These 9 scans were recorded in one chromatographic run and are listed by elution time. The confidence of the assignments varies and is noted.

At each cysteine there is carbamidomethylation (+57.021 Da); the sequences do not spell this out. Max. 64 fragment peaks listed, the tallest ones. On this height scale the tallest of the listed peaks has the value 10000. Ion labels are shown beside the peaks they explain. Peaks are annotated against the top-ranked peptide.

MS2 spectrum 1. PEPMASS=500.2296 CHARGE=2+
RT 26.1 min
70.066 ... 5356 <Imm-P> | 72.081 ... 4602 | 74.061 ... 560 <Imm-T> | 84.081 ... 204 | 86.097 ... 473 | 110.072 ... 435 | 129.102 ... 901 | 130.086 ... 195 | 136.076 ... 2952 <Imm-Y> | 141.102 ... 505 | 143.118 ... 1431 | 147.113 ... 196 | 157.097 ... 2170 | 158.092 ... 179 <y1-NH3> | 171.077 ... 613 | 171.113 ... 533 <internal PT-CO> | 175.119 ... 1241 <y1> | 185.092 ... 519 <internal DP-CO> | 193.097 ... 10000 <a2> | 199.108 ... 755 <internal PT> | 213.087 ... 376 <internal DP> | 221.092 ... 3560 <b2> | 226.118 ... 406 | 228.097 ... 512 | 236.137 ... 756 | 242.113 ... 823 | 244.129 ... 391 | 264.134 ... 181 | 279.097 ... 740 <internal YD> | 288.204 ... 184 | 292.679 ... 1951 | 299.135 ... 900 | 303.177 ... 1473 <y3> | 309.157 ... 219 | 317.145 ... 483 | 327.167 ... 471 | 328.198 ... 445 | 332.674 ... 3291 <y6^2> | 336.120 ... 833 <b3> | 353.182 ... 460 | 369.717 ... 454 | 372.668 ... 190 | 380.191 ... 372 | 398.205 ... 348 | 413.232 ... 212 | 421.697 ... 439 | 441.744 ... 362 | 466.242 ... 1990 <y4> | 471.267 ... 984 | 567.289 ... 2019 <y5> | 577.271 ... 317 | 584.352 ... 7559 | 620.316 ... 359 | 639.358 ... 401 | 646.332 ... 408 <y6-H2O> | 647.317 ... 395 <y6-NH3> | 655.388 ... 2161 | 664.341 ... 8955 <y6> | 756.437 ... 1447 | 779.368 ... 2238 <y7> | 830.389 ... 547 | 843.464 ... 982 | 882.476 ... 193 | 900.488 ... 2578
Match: GYDPTYGAR
Certainty: very high, 99%
Alternatives: none in contention
Matched intensity: 55%

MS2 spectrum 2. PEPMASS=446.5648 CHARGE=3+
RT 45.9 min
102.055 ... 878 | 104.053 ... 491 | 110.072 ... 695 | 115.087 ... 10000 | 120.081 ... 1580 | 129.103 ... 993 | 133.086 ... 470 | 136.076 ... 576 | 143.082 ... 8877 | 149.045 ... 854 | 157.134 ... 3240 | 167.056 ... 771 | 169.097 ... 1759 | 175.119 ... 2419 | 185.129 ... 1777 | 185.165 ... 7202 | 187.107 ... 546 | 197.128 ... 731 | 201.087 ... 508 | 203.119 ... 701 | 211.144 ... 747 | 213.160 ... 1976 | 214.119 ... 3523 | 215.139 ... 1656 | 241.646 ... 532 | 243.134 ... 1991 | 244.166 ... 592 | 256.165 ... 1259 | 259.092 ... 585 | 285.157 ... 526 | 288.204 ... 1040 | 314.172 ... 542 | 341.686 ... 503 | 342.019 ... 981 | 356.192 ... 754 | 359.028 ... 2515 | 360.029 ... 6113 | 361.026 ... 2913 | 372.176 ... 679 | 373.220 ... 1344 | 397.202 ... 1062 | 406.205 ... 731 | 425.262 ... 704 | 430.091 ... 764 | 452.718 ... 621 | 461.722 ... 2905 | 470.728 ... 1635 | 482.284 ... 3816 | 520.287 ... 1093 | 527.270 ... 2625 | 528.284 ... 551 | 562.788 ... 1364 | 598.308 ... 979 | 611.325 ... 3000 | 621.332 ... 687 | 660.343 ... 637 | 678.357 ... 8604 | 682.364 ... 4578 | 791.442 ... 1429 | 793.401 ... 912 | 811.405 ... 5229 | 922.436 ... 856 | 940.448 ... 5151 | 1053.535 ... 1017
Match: none found

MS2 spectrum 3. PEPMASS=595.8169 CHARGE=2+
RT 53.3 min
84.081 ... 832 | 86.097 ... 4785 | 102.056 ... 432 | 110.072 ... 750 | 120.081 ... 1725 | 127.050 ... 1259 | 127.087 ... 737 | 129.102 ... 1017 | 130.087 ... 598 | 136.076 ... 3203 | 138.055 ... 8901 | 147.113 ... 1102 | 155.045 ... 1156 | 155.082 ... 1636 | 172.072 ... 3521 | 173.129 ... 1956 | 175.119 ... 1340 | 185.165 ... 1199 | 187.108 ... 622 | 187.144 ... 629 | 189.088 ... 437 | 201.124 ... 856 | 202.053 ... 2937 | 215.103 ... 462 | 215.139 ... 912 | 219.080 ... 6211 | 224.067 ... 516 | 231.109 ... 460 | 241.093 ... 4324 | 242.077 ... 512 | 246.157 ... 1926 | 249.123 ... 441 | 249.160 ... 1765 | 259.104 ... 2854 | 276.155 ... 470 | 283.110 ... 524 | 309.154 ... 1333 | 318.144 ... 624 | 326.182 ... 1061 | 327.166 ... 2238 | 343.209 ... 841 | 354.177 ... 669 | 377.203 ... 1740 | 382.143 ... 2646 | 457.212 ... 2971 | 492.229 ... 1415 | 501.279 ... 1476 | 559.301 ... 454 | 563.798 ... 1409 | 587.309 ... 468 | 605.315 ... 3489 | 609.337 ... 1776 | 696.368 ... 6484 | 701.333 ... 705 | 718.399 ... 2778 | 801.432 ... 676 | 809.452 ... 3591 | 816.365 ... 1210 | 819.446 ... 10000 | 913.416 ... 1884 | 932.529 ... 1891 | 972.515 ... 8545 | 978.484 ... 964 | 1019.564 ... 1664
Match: no reliable match

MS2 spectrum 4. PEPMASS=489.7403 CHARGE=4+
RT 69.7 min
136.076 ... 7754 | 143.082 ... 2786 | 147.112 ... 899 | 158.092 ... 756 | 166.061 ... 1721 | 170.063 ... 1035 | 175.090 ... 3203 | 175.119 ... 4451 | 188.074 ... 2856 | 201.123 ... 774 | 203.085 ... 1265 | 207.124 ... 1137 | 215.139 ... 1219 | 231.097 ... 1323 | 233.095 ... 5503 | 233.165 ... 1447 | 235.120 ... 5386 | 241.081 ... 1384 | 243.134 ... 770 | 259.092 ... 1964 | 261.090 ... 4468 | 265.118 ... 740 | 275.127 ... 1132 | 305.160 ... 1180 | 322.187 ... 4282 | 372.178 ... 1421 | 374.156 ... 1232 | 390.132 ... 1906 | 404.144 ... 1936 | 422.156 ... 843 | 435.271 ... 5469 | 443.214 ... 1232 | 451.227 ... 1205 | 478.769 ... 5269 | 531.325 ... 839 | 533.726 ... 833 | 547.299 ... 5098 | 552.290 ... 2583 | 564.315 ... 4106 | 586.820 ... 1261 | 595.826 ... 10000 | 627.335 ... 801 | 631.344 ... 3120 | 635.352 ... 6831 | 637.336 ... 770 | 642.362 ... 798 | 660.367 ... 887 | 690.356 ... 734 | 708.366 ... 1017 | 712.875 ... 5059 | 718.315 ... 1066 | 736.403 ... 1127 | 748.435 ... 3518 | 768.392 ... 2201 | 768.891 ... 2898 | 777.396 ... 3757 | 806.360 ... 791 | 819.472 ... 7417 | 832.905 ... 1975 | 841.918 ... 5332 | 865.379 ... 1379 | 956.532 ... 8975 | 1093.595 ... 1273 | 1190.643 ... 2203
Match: not identified

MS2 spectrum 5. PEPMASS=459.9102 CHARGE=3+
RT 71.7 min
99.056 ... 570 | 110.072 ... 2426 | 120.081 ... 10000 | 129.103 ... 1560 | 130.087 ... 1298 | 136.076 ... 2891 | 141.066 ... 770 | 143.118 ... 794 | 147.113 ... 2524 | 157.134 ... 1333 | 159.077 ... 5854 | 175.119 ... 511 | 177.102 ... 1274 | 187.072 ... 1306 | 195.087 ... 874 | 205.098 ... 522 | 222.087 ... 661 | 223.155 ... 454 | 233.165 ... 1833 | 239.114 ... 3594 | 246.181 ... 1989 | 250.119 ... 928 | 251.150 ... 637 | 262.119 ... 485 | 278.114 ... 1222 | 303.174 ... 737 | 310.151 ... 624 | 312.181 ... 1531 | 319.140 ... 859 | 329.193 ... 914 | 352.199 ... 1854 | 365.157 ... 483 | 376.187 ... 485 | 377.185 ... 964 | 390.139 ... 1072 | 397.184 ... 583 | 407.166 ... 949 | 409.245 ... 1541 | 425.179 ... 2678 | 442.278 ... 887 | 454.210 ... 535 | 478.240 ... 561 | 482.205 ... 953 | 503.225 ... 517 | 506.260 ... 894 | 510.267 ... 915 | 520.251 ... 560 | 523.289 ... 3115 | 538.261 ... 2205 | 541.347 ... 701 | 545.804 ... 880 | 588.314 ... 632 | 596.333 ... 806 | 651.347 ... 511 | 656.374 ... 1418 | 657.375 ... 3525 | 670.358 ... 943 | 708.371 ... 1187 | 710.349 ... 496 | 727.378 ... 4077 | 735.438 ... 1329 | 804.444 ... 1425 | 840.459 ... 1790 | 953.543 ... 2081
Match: unidentified

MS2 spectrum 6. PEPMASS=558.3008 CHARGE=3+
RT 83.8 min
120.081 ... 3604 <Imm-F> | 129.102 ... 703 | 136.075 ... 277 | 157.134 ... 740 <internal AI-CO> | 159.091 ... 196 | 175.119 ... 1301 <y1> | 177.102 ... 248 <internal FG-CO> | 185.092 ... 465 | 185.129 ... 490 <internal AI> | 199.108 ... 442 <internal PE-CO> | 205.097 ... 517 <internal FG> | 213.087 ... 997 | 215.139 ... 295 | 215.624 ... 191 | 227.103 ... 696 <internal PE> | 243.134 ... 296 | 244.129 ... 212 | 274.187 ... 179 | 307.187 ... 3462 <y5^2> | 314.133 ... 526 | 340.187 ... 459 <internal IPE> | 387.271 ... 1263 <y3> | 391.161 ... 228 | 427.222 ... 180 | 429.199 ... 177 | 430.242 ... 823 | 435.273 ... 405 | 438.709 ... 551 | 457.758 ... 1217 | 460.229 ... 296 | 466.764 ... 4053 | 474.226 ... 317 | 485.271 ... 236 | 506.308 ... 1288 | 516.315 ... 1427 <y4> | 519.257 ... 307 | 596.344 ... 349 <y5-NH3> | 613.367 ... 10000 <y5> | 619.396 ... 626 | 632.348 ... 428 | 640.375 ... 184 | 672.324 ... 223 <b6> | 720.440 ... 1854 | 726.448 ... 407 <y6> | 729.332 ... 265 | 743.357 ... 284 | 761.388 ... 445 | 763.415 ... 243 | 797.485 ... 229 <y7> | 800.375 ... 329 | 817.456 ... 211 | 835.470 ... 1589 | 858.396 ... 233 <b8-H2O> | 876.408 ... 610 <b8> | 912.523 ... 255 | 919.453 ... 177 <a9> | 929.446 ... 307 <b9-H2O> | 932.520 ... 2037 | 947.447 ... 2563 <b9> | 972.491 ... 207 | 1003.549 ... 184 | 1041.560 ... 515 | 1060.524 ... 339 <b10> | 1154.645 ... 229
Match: VTQEDVFGAIPEVLR
Certainty: low, 50%
Alternatives: VTQEDVFGAIEPVLR, very low, 25%

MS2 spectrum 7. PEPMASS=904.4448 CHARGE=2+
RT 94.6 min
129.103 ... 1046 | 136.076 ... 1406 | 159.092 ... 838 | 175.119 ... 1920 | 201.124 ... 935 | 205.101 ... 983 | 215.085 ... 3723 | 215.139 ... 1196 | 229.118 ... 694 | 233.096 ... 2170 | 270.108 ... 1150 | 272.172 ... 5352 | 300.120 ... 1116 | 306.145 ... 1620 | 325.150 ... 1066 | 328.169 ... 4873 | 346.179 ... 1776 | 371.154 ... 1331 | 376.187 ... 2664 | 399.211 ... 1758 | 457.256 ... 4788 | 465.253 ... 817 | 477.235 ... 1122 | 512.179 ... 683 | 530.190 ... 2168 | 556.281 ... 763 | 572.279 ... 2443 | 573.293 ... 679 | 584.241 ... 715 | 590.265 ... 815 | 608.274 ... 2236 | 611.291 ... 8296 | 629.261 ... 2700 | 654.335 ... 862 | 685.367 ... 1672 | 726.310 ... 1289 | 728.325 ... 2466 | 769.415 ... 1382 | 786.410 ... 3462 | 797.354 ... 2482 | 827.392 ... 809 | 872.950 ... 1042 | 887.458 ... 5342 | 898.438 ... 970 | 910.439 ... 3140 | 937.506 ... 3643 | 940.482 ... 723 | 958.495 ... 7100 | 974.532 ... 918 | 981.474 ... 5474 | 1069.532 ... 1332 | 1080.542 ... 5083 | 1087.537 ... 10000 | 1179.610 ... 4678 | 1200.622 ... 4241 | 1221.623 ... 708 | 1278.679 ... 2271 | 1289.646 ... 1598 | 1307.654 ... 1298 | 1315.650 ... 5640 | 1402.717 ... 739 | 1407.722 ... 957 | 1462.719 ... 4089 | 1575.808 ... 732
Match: no confident match

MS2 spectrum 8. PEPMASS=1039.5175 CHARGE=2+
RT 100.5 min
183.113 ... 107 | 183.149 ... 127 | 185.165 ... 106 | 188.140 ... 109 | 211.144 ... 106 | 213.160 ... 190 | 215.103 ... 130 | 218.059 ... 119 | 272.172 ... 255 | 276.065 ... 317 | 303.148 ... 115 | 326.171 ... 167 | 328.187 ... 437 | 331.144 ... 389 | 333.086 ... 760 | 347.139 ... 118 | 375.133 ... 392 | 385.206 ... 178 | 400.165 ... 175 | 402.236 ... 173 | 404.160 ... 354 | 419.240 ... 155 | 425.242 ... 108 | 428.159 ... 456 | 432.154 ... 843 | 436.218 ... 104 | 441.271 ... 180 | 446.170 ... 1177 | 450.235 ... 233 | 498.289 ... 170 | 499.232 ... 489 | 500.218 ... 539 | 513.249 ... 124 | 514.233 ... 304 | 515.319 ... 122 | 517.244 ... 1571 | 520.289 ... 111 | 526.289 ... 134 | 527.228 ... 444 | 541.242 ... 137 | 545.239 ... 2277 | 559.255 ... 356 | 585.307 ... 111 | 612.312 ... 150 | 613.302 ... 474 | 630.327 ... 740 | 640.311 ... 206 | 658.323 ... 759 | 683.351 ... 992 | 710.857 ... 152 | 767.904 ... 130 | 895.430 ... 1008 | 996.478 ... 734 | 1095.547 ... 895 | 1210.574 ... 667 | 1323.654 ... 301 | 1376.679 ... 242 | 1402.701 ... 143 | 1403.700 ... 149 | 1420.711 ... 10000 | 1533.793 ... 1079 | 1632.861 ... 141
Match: unknown

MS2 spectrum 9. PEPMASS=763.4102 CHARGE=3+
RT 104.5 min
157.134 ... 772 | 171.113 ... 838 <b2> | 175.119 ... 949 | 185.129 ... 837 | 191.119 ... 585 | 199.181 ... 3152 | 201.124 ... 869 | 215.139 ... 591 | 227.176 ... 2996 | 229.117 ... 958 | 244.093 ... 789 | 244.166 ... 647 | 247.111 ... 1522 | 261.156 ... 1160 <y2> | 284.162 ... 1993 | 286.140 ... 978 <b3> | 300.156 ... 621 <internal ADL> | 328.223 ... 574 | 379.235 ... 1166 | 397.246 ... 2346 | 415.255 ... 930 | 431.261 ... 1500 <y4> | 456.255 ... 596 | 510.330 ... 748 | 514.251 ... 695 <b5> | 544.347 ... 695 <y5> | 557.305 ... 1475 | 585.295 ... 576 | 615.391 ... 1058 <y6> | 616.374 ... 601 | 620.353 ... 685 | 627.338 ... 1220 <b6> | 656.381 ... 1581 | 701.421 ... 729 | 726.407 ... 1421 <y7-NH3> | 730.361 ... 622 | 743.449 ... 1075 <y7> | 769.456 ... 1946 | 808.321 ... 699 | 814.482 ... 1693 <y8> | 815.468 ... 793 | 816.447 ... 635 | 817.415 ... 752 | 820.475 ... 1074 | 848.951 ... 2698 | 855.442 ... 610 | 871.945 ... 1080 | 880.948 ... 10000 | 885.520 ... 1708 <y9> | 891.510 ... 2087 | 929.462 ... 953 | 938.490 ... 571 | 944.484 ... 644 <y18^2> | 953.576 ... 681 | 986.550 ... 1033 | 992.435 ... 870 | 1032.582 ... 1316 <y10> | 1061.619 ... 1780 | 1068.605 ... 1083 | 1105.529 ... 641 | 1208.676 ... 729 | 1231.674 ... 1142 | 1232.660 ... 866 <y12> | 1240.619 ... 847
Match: VADLDLIEANEAFAAQALAVNK picked at isotope +2
Certainty: high, 90%
Alternatives: none in contention
Matched intensity: 22%

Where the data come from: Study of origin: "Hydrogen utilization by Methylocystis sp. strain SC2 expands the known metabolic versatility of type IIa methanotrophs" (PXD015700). The sample analysed here came from Methylocystis hydrogenophila. Conditions of this sample: strain: SC2; material: cells. The protease here was trypsin. The instrument was Q Exactive.